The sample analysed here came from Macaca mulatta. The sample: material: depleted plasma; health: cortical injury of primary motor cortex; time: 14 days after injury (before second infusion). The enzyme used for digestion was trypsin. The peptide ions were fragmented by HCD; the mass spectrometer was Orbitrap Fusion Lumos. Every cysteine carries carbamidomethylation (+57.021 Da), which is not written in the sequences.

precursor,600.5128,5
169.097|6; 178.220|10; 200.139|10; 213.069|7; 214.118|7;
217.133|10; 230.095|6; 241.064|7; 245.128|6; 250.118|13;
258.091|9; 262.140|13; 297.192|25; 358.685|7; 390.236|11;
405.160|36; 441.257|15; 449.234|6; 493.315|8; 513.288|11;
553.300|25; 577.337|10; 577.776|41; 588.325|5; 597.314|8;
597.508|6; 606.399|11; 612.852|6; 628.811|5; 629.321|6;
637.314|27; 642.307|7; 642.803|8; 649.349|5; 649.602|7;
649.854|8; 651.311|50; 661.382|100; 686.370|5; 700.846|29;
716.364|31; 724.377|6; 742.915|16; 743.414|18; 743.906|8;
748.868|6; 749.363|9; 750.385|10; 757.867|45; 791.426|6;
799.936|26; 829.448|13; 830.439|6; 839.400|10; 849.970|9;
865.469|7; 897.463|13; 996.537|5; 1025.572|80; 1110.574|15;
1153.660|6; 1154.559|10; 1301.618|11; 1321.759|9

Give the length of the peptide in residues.
25 amino acid residues.

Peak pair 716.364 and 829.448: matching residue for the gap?
Spacing 113.084 -> leucine or isoleucine (L/I), residue mass 113.084.

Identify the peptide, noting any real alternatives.
#1 CPFPLRPDNGFVNYPAKPVLYYKDK - firm, 99%

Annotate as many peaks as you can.
169.097: int PA; 200.139: int AK; 214.118: int VN; 217.133: int PF-CO; 230.095: a2; 245.128: int PF; 258.091: b2; 262.140: y2; 297.192: int PAK; 358.685: y5 2+; 390.236: y3; 405.160: b3; 441.257: y11 3+; 493.315: int PAKPV; 513.288: y8 2+; 553.300: y4; 577.337: y9 2+; 577.776: b10 2+; 606.399: int PAKPVL; 612.852: y10 2+; 642.307: b11-H2O 2+; 642.803: b11-NH3 2+; 651.311: b11 2+; 661.382: y11 2+; 700.846: b12 2+; 716.364: y5; 742.915: y12 2+; 743.414: y12 2+ iso1; 748.868: b13-H2O 2+; 749.363: b13-H2O 2+ iso1; 750.385: p 4+; 757.867: b13 2+; 791.426: y13-NH3 2+; 799.936: y13 2+; 829.448: y6; 839.400: b14 2+; 865.469: y22 3+; 1025.572: y8; 1153.660: y9; 1301.618: b11; 1321.759: y11

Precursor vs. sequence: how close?
That is an error of +2.2 ppm, since the calculated m/z is 600.5115.

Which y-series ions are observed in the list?
y2, y3, y4, y5, y6, y8, y9, y10, y11, y12, y13 and y22.

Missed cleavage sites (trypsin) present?
The missed-cleavage count is 1, with no cut after K23.

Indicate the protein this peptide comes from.
Beta-2-glycoprotein 1 (APOH, F6UM69), residues 231 to 255 (not unique: other genes encoding it, 1).